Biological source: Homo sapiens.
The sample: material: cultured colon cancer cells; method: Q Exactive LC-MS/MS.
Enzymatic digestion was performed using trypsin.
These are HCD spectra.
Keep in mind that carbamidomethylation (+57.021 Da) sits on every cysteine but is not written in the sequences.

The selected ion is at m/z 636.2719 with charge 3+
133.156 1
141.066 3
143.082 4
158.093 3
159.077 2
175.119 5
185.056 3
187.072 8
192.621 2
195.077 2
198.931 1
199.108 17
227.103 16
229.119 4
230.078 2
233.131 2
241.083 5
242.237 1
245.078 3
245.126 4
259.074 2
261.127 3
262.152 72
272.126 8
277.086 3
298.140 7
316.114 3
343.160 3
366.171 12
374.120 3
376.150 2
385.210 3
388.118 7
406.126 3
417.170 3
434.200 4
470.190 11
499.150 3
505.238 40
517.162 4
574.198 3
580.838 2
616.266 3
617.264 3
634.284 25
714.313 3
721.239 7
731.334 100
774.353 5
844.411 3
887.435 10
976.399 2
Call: ADEEEM[Oxidation]LDNLPEAGDSR - secure
Modified residues: oxidation on M6; Theoretical neutral mass: 1905.7898 Da; Bond coverage: 11 of 16; Protein match: Ubiquitin-conjugating enzyme E2 T (UBE2T, Q9NPD8); Neutral mass: 1905.794 Da; Residues the ladder does not order: A1-D2, L7-N9, G14-D15
Fragment ions: [(158.093, "y1-NH3"), (159.077, "a2"), (175.119, "y1"), (187.072, "b2"), (199.108, "int PE-CO"), (227.103, "int PE"), (229.119, "int LD"), (230.078, "int DN"), (233.131, "int M[Oxidation]L-CO"), (245.078, "int DE"), (245.126, "y2-NH3"), (259.074, "int EM[Oxidation]-H2O"), (261.127, "int M[Oxidation]L"), (262.152, "y2"), (277.086, "int EM[Oxidation]"), (298.140, "int PEA"), (316.114, "b3"), (343.160, "int LDN"), (366.171, "y7^2"), (374.120, "int DEE"), (388.118, "int EEM[Oxidation]-H2O"), (406.126, "int EEM[Oxidation]"), (417.170, "y4-NH3"), (434.200, "y4"), (470.190, "int PEAGD"), (505.238, "y5"), (574.198, "b5"), (616.266, "y6-H2O"), (634.284, "y6"), (714.313, "y7-NH3"), (721.239, "b6"), (731.334, "y7"), (844.411, "y8")]